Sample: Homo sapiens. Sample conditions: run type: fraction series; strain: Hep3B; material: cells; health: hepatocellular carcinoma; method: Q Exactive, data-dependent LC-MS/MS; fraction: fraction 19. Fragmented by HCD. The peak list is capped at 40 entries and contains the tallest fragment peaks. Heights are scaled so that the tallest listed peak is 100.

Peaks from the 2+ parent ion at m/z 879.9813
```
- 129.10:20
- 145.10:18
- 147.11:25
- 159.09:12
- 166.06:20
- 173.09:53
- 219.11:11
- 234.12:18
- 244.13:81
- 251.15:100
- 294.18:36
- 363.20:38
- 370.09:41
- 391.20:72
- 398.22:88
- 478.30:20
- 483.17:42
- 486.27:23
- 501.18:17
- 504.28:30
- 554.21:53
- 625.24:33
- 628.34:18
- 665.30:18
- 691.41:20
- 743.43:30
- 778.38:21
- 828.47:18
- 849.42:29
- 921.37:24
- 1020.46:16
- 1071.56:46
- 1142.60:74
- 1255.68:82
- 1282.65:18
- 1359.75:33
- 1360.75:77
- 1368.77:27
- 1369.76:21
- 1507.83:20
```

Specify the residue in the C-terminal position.
The residue is lysine (K).

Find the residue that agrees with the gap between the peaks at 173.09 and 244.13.
For a gap of 71.04, the match is alanine (A), with residue mass 71.04.

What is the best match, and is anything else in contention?
- TAAFILANEHNVALFK: 99%

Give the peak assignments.
mz,ion
129.10,y1-H2O
145.10,a2
147.11,y1
173.09,b2
219.11,internal AF
244.13,b3
294.18,y2
363.20,a4
391.20,b4
478.30,y4
486.27,b5-H2O
504.28,b5
628.34,y11^2
691.41,y6
828.47,y7
1071.56,y9
1142.60,y10
1255.68,y11
1368.77,y12

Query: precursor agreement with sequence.
By calculation the m/z is 879.9805, which means an error of +0.9 ppm.

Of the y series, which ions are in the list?
y1, y2, y4, y6, y7, y9, y10, y11 and y12.

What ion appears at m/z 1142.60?
The signal at m/z 1142.60 corresponds to y10, namely the last 10 residues (ANEHNVALFK), charge 1+.

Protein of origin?
Importin-5 (IPO5, O00410), residues 197 to 212.